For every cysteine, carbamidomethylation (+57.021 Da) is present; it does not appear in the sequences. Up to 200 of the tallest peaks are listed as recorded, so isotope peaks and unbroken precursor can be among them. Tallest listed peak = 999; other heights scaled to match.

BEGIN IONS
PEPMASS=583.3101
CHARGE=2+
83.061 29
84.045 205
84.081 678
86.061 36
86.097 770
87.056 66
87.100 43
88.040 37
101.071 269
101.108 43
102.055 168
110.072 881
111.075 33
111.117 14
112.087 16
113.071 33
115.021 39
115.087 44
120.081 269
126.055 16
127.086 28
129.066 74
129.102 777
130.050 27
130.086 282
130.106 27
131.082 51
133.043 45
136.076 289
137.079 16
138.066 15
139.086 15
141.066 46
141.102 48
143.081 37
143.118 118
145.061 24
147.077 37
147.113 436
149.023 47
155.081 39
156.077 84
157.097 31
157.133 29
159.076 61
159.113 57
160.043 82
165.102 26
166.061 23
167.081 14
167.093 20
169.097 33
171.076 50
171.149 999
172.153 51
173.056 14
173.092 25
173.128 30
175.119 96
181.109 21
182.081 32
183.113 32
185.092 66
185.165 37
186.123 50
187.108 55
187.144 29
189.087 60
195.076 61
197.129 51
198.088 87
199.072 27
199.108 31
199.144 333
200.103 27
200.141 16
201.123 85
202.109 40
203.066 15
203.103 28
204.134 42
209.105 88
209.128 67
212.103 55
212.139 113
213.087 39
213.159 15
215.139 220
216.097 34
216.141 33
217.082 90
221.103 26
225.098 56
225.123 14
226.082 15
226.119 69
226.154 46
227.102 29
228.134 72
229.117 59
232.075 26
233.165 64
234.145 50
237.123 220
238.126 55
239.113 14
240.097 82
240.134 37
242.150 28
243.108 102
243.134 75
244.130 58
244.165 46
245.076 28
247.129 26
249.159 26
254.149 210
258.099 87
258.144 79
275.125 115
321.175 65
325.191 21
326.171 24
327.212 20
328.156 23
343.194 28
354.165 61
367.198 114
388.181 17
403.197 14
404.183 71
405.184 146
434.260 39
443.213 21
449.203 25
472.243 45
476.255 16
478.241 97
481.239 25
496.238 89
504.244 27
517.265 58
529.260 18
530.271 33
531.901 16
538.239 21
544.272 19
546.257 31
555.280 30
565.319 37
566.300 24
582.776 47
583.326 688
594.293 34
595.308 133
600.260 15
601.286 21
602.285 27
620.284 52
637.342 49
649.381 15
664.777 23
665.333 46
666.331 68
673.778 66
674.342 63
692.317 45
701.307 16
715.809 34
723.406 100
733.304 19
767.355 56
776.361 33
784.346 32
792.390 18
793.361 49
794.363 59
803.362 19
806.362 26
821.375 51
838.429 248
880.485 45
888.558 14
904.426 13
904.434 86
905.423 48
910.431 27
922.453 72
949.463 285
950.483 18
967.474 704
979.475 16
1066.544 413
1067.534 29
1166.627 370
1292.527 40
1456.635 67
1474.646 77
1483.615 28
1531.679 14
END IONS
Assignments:
* 84.045 = imm(E-H2O)
* 84.081 = imm(K-NH3)
* 88.040 = imm(D)
* 101.108 = imm(K)
* 102.055 = imm(E)
* 129.102 = y1-H2O
* 130.086 = y1-NH3
* 130.106 = y1-H2O 13C
* 136.076 = imm(Y)
* 137.079 = imm(Y) 13C
* 147.113 = y1
* 171.149 = a2
* 172.153 = a2 13C
* 199.144 = b2
* 367.198 = y3
* 443.213 = b4
* 449.203 = internal VEGY
* 472.243 = internal VEDK
* 496.238 = y4
* 595.308 = y5
* 723.406 = y6
* 838.429 = y7
* 949.463 = y8-H2O
* 967.474 = y8
* 1066.544 = y9
Top hit: VVEDKVEGYK 0.95
Chemical formula: C52H84N12O18
Theoretical neutral mass: 1164.6027 Da
Precursor mass error: +2.6 ppm
Bond coverage: 8 of 9
Species: Mus musculus
Measured neutral mass: 1164.606 Da
Peptide ends: one end was not made by the enzyme
Residues whose order the peaks leave open: G8-Y9

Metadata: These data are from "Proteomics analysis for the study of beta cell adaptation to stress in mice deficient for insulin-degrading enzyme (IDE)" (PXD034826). The sample derives from Mus musculus. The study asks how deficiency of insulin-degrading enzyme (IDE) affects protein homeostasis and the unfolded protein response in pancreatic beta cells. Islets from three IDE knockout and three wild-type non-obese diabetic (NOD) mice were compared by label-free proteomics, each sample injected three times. Recorded for this sample: strain: NOD; material: pancreatic islets. The protein sample was treated with trypsin for digestion. Which instrument? timsTOF. These are deconvoluted peaks, so an ion of higher charge, the precursor included, can appear at its 1+ m/z.